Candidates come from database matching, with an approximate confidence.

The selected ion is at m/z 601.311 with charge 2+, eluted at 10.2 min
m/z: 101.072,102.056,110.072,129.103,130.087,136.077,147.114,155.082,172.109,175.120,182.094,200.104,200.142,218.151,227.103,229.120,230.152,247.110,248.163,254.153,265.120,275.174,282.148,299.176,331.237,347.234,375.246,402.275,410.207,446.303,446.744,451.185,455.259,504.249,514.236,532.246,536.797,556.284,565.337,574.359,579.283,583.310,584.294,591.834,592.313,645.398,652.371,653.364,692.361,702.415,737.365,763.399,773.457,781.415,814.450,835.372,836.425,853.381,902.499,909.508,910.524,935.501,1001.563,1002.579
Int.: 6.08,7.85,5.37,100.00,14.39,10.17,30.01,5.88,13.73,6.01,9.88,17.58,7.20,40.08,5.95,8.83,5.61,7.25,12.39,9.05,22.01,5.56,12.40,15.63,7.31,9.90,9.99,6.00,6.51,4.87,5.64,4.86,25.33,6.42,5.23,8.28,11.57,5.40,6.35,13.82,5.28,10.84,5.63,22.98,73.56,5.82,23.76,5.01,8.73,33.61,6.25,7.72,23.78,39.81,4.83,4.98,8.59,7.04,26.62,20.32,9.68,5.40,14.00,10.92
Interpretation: EYKESYAIAK 99%
PTMs: none; Monoisotopic mass: 1200.6027 Da; Share of listed intensity explained: 53%; Bond coverage: 9 of 9; Protein's organism: Acididesulfobacillus acetoxydans; Measured neutral mass: 1200.607 Da
Assigned peaks:
m/z 102.056: a1
m/z 129.103: y1-H2O
m/z 130.087: y1-NH3
m/z 136.077: immonium Y
m/z 147.114: y1
m/z 200.142: y2-H2O
m/z 218.151: y2
m/z 265.120: a2
m/z 331.237: y3
m/z 402.275: y4
m/z 446.744: y8-NH3++
m/z 451.185: int ESYA
m/z 455.259: y8++
m/z 532.246: b4-H2O
m/z 536.797: y9++
m/z 565.337: y5
m/z 592.313: prec-H2O++
m/z 652.371: y6
m/z 763.399: y7-H2O
m/z 781.415: y7
m/z 853.381: b7-H2O
m/z 909.508: y8
Probably mixed in: QAVEAGAGAVVTK (2+), giving b2 200.104, y2 248.163, b3 299.176, y3 347.234, y4 446.303, y6 574.359, y7 645.398, y8 702.415, y9 773.457, y10 902.499, y11 1001.563

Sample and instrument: Taxon: Acididesulfobacillus acetoxydans. Recorded for this sample: strain: DSM 29876; material: cells; medium: anoxic basal medium with glycerol and yeast extract; time: mid-exponential phase; treatment: nitrate as electron acceptor (20 mM nitrate). Peptides were produced with trypsin as the protease. Acquisition details: instrument Orbitrap Exploris 480, fragmentation HCD.